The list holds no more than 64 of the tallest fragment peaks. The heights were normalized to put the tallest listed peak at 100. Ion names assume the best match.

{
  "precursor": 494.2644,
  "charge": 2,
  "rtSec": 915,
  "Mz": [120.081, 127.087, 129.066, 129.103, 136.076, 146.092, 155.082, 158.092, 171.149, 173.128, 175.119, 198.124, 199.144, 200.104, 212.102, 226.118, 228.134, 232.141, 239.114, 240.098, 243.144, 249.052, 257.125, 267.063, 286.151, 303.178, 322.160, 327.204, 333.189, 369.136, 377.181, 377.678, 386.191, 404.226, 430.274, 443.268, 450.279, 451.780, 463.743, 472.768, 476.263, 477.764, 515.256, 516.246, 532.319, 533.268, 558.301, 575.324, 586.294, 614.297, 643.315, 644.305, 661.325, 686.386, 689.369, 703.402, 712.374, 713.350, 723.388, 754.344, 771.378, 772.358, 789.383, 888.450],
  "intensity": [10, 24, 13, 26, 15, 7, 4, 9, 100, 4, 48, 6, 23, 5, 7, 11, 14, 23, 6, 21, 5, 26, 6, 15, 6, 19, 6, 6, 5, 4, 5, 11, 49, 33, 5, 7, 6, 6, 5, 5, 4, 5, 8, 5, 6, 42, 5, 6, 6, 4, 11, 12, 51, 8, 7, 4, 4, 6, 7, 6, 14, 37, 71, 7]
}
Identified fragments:
175.12 → y(1) +R
232.14 → y(2) +G
303.18 → y(3) +A
404.23 → y(4) +T
533.27 → y(5) +E
661.33 → y(6) +Q
789.38 → y(7) +Q
888.45 → y(8) +V
199.14 → b(2) +VV
327.20 → b(3) +Q
158.09 → y(1)-NH3
286.15 → y(3)-NH3
515.26 → y(5)-H2O
516.25 → y(5)-NH3
643.32 → y(6)-H2O
644.31 → y(6)-NH3
322.16 → y(6)-H2O++
771.38 → y(7)-H2O
772.36 → y(7)-NH3
386.19 → y(7)-H2O++
171.15 → a(2)
129.07 → int AG
228.13 → int VQ
257.13 → int QQ
Call: VVQQETAGR
ID confidence: secure
Theoretical neutral mass: 986.5145 Da | Intensity explained: 65% | Bond coverage: 8 of 8 | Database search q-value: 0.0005 | From protein: Uncharacterized protein (PTSG_10987, F2USD6) | Observed mass: 986.514 Da | Stretches of unproven order: none

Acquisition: Digest: trypsin.